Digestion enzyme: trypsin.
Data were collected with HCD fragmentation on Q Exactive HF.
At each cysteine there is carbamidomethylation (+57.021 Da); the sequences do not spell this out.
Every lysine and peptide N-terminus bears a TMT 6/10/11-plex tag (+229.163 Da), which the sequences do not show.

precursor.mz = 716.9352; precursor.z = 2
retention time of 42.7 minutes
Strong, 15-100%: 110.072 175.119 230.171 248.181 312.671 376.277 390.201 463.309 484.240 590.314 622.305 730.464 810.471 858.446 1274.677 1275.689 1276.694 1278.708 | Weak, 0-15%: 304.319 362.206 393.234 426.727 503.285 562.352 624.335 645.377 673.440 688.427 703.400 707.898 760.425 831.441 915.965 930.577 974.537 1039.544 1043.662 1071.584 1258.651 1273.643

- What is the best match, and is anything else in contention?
  CISIGPISK
Confidence: 99%

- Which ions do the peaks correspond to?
  230.171 is intact tag, 376.277 is y1, 730.464 is y5, 390.201 is b1, 463.309 is y2, 590.314 is b3, 703.400 is b4, 930.577 is y7, 673.440 is y4, 503.285 is b2, 760.425 is b5, 362.206 is a1, 1043.662 is y8